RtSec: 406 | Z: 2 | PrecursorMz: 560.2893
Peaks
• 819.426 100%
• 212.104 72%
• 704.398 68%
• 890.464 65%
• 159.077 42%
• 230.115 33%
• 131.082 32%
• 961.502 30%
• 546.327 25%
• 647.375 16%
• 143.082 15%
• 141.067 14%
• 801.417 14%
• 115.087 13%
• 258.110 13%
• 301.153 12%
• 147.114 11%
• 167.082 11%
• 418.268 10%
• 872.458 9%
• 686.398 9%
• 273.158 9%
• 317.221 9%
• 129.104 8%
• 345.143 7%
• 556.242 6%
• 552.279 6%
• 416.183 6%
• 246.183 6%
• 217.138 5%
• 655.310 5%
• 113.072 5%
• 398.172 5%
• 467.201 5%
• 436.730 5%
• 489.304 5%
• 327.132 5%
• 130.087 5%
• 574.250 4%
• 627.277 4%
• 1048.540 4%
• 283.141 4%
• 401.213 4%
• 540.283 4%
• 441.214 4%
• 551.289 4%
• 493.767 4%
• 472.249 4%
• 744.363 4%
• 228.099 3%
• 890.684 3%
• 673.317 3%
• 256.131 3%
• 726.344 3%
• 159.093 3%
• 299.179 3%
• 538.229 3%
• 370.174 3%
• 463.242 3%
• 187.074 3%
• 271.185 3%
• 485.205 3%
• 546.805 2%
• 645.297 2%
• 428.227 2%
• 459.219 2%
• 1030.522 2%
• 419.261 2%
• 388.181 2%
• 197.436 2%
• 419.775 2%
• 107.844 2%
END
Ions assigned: 147.114 (y1 +K), 246.183 (y2 +V), 317.221 (y3 +A), 418.268 (y4 +T), 489.304 (y5 +A), 546.327 (y6 +G), 647.375 (y7 +T), 704.398 (y8 +G), 819.426 (y9 +D), 890.464 (y10 +A), 961.502 (y11 +A), 1048.540 (y12 +S), 159.077 (b2 +AS), 230.115 (b3 +A), 301.153 (b4 +A), 416.183 (b5 +D), 574.250 (b7 +GT), 129.104 (y1-H2O), 130.087 (y1-NH3), 801.417 (y9-H2O), 401.213 (y9-H2O^2), 872.458 (y10-H2O), 436.730 (y10-H2O^2), 472.249 (y11-H2O^2), 1030.522 (y12-H2O), 141.067 (b2-H2O), 212.104 (b3-H2O), 283.141 (b4-H2O), 398.172 (b5-H2O), 556.242 (b7-H2O), 131.082 (a2), 273.158 (a4), 551.289 (prec-H2O^2), 115.087 (internal AA-CO), 143.082 (internal AA), 187.074 (internal AD), 258.110 (internal AAD), 345.143 (internal SAAD)
Putative IDs: {"ASAADGTGATAVK": "near certain"}
Precursor error: +6.5 ppm; Cleavages seen: 12 of 12; Protein: [FeFe] hydrogenase H-cluster maturation GTPase HydF (hydF, A0A4P6HGB8); Neutral mass: 1118.564 Da; Stretches of unproven order: none

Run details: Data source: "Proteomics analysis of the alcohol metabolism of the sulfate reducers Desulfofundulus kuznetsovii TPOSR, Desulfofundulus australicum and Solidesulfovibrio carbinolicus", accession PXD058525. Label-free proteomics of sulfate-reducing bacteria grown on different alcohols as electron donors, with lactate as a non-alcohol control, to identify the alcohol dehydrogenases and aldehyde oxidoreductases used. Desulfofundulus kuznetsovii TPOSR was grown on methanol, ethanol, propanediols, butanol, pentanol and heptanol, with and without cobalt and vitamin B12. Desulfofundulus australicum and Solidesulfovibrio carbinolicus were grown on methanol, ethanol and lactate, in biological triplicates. Experimental condition: material: cells; genotype: wild type; treatment: electron donor: ethanol; dose: 20 mM; medium: sulfate basal medium with cobalt and vitamin B12; time: mid-exponential phase. The proteins had been digested by trypsin. Mass spectrometer: Orbitrap Exploris 480. Fragmentation method: HCD.